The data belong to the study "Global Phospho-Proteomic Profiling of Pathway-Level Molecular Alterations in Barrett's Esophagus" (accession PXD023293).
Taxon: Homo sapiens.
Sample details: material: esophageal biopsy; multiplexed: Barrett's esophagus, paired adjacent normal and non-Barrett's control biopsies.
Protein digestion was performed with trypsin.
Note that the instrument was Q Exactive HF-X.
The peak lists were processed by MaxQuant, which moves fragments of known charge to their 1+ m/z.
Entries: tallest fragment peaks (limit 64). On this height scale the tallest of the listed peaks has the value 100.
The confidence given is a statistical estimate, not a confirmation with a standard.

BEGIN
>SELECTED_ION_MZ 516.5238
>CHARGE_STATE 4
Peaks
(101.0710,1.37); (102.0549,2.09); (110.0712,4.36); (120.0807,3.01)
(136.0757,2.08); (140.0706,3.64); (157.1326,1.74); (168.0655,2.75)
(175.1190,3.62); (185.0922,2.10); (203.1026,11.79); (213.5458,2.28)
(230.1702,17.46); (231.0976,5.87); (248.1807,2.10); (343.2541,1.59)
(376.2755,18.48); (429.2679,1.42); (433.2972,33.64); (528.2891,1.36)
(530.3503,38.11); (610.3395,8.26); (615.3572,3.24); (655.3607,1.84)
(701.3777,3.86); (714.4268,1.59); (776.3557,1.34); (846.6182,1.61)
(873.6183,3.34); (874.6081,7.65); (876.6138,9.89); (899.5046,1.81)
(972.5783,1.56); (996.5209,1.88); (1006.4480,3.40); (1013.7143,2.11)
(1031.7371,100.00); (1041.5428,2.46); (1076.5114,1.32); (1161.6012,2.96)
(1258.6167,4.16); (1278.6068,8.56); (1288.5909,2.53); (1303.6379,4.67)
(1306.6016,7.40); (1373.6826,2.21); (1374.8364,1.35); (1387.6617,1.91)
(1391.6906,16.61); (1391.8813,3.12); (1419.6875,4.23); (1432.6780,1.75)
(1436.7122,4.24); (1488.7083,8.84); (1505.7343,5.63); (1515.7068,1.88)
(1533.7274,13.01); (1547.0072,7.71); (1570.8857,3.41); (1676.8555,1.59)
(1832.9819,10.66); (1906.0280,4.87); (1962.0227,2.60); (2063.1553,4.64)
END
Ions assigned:
mz,ion
376.2755,y1 +K[TMT6plex]
433.2972,y2 +G
530.3503,y3 +P
1570.8857,y12
1832.9819,y14 +FD
1962.0227,y15 +E
231.0976,b2 +TE
1006.4480,b8
1306.6016,b11 +RGS
1419.6875,b12 +L
1533.7274,b13 +N
1288.5909,b11-H2O
1515.7068,b13-H2O
203.1026,a2
1278.6068,a11
1391.6906,a12
1505.7343,a13
102.0549,imm. E
120.0807,imm. F
230.1702,tag ion
Potential peptides:
- TEFDREIDRGSLNPGK[TMT6plex] 99%
Mods: a TMT 6/10/11-plex tag on K16 | Molecular formula: C85[13C]4H144N25[15N]O30 | Theoretical neutral mass: 2062.0646 Da | Mass error: +0.7 ppm | Intensity explained: 47% | Backbone bonds with an ion: 9 of 15 | Protein match: Hexokinase-1 (HK1, P19367) | Precursor neutral mass: 2062.066 Da | Stretches of unproven order: F3-D4, R5-D8, R9-S11